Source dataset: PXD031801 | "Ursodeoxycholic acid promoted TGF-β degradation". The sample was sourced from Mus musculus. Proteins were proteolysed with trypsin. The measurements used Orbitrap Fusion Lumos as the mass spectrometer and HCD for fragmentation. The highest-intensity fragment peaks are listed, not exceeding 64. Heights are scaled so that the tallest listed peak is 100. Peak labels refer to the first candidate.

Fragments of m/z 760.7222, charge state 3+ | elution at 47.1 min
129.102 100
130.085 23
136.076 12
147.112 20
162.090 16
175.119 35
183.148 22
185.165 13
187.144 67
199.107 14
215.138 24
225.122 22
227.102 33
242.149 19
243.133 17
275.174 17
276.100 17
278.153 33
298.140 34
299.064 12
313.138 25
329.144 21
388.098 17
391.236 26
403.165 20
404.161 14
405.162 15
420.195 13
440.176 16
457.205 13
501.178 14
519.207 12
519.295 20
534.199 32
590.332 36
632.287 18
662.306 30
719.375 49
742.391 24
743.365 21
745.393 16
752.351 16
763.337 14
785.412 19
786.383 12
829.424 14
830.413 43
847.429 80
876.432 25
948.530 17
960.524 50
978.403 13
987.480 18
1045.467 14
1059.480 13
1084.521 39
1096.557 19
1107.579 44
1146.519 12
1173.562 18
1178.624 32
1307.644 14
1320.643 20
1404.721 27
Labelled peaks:
y1-H2O: 129.102
y7: 847.429
a2: 187.144
y8: 960.524
y6: 719.375
y9: 1107.579
y7-NH3: 830.413
b10-H2O: 1084.521
y5: 590.332
int(PEA): 298.140
int(PE): 227.102
y2: 278.153
y10: 1178.624
y12: 1404.721
y3: 391.236
b8: 876.432
b2: 215.138
y1-NH3: 130.085
int(QEA): 329.144
b12: 1320.643
y4: 519.295
int(PGTM[Oxidation]): 403.165
y1: 147.112
int(LQ): 242.149
b11: 1173.562
b7: 745.393
int(PE-CO): 199.107
y7-H2O: 829.424
y11: 1307.644
int(QEAQ): 457.205
Likeliest peptide: TLKPGTM[Oxidation]MPEAFLQEAQIMK
Estimated probability: 0.95
Other contenders: nothing close
Modifications: oxidation on M7 | Molecular formula: C100H166N24O30S3 | Monoisotopic mass: 2279.1364 Da | Explained intensity: 62% | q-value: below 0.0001 | From protein: Tyrosine-protein kinase Yes (Yes1, Q04736) | Residues: 304-323 | Species: Mus musculus | Precursor neutral mass: 2279.145 Da | Order taken from the database: T1-L2, K3-M7